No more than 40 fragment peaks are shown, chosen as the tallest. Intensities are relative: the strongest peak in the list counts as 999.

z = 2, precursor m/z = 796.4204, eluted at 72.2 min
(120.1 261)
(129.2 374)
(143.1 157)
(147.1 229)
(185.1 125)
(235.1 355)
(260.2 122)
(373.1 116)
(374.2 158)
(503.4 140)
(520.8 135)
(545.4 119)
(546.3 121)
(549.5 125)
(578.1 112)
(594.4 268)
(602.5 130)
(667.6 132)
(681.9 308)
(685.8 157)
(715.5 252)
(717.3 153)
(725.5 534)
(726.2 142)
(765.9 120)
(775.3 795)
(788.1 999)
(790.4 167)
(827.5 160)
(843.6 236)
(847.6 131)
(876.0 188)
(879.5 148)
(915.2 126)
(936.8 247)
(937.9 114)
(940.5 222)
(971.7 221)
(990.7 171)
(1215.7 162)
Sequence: (+43.01)-VSFDEQKLVENIK (prob. 85%)
Molecular formula: C70H114N18O24 | Calculated monoisotopic mass: 1590.8253 Da | Mass error: +0.6 ppm | Share of listed intensity explained: 40% | Bond coverage: 11 of 12 | Protein: Large ribosomal subunit protein uL1 (rplA, A9W8M1) | Organism: Methylorubrum extorquens | Precursor neutral mass: 1590.826 Da
Ion assignments:
(120.1 261) = immonium F
(129.2 374) = y1-18
(143.1 157) = b1
(147.1 229) = y1
(185.1 125) = n/a
(235.1 355) = n/a
(260.2 122) = y2
(373.1 116) = n/a
(374.2 158) = y3
(503.4 140) = y4
(520.8 135) = n/a
(545.4 119) = b9^2
(546.3 121) = n/a
(549.5 125) = n/a
(578.1 112) = n/a
(594.4 268) = n/a
(602.5 130) = y5
(667.6 132) = n/a
(681.9 308) = y11^2
(685.8 157) = n/a
(715.5 252) = y6
(717.3 153) = n/a
(725.5 534) = y12^2
(726.2 142) = n/a
(765.9 120) = n/a
(775.3 795) = n/a
(788.1 999) = n/a
(790.4 167) = n/a
(827.5 160) = n/a
(843.6 236) = y7
(847.6 131) = n/a
(876.0 188) = n/a
(879.5 148) = n/a
(915.2 126) = n/a
(936.8 247) = n/a
(937.9 114) = n/a
(940.5 222) = n/a
(971.7 221) = y8
(990.7 171) = b8
(1215.7 162) = y10

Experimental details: The sample was sourced from Methylorubrum extorquens PA1. The sample: strain: PA1; material: bacterial cells. Proteolysis: trypsin. Instrument: Orbitrap Fusion (fragmentation by HCD). Fragment m/z values are accurate only to about 0.5.